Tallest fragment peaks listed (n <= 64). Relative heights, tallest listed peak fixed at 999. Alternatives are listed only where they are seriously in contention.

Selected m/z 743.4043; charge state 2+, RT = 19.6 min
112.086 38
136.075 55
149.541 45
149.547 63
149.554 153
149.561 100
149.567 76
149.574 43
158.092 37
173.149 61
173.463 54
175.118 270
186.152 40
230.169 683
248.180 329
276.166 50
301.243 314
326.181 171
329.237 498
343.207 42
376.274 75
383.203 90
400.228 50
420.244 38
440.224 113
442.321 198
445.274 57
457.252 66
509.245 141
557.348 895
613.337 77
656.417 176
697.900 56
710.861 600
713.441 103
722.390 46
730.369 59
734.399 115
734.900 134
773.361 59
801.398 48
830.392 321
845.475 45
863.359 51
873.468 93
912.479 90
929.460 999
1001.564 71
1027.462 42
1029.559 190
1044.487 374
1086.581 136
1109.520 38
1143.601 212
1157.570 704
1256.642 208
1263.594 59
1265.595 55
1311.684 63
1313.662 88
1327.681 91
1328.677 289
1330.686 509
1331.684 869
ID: [TMT6plex]-VLDVGC[Carbamidomethyl]GVGGPAR [0.99]
Molecular formula: C60[13C]4H109N18[15N]O19S
Intensity explained: 62%
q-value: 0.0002
Taxon: Chaetomium thermophilum
Measured neutral mass: 1484.794 Da
Residues whose order the peaks leave open: G7-V8, P11-A12
Peak labels: [(112.09, "immonium R-NH3"), (158.09, "y1-NH3"), (175.12, "y1"), (230.17, "tag ion"), (301.24, "a1"), (326.18, "y3-NH3"), (329.24, "b1"), (343.21, "y3"), (383.20, "y4-NH3"), (400.23, "y4"), (440.22, "y5-NH3"), (442.32, "b2"), (457.25, "y5"), (557.35, "b3"), (613.34, "y7"), (656.42, "b4"), (713.44, "b5"), (734.40, "precursor-H2O^2"), (734.90, "precursor-H2O^2 13C"), (830.39, "y9"), (845.48, "a6"), (873.47, "b6"), (912.48, "b7-H2O"), (929.46, "y10"), (1001.56, "a8"), (1027.46, "y11-NH3"), (1029.56, "b8"), (1044.49, "y11"), (1086.58, "b9"), (1143.60, "b10"), (1157.57, "y12"), (1311.68, "b12")]

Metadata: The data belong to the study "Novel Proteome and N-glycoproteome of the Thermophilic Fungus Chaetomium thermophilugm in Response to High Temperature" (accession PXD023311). Source organism: Thermochaetoides thermophila. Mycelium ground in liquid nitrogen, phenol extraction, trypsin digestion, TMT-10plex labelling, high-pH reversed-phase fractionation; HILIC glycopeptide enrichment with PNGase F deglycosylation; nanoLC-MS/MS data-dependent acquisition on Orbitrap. The sample: strain: CGMCC 3.17990; material: mycelium; medium: CCM medium; time: 3 days growth; temperature: 30, 50 and 55 °C mixed in one TMT set; fraction: 10. The proteins were cleaved with trypsin. These are HCD spectra acquired on Q Exactive Plus.